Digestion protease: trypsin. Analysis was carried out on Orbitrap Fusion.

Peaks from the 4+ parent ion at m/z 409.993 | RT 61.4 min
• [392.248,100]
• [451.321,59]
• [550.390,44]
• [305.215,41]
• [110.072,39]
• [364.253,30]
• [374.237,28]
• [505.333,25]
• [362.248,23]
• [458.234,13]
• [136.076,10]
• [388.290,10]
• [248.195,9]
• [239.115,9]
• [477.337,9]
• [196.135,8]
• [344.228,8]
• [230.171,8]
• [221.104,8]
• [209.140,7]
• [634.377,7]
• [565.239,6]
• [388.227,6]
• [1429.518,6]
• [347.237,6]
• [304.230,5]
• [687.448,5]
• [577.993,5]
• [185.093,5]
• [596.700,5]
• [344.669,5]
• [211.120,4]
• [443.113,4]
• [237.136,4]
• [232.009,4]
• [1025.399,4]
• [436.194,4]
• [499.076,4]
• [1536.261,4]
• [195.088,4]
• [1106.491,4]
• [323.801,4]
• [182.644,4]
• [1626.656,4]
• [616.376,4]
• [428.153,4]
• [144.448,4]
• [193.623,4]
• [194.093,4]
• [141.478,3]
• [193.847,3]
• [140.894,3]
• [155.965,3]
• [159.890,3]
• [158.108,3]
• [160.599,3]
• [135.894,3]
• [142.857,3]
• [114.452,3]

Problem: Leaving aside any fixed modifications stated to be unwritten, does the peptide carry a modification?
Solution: Yes. Mods: a TMTpro tag on the N-terminus and a TMTpro tag on K9.

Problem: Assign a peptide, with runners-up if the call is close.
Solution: {"(+304.21)-SLETNTHVK(+304.21)": "99%"}

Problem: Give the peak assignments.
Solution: {"451.321": "y1", "550.390": "y2", "687.448": "y3", "344.228": "y3^2", "392.248": "b1", "505.333": "b2", "634.377": "b3", "364.253": "a1", "477.337": "a2", "209.140": "internal HV-CO", "211.120": "internal TH-CO", "221.104": "internal TH-H2O", "237.136": "internal HV", "239.115": "internal TH", "110.072": "imm H", "305.215": "cleaved tag"}